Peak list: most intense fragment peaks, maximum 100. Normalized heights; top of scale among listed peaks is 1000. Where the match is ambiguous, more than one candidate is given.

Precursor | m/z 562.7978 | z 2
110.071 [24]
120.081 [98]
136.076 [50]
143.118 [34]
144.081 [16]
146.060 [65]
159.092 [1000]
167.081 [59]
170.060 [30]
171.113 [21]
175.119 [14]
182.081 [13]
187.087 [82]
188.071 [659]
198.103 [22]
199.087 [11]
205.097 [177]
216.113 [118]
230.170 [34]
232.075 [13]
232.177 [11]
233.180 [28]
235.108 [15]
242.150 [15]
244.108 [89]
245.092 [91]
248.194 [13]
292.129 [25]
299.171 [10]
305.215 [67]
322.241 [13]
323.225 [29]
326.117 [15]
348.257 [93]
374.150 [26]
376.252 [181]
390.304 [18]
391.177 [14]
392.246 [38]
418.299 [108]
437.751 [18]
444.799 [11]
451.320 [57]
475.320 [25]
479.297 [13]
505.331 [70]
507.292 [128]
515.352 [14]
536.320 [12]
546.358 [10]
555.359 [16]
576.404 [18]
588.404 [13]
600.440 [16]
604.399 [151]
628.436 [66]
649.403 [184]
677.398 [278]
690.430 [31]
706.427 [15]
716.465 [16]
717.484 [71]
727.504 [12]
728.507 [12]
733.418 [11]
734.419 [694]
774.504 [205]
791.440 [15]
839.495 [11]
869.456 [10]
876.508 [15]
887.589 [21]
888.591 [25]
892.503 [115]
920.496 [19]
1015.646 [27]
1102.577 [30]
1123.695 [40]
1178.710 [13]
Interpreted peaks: y1 +W at 205.097, y2 +W at 391.177, b1 +(+304.21)-A at 376.252, b2 +M at 507.292, b4 +GI at 677.398, b5 +G at 734.419, b6 +W at 920.496, y1-H2O at 187.087, a1 at 348.257, a2 at 479.297, a3 at 536.320, a4 at 649.403, a5 at 706.427, a6 at 892.503, GI-CO internal at 143.118, GI internal at 171.113, GW-CO internal at 216.113, GW internal at 244.108, immonium W at 159.092, tag ion at 305.215
Proposed peptide: (+304.21)-AMGIGWW, very likely, 90%
Precursor mass error: +0.1 ppm; Matched intensity: 56%; Backbone bonds with an ion: 5 of 6; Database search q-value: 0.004; Protein's organism: Rattus norvegicus

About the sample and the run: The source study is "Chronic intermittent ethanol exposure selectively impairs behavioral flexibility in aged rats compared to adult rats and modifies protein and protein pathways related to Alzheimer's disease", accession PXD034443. The biological material was derived from Rattus norvegicus. Conditions of this sample: material: hippocampus; time: aged (70 weeks old at start); tmt mix: ethanol gavage and water gavage rats; fraction: 5. The protease used was trypsin. Mass spectrometer: Q Exactive HF.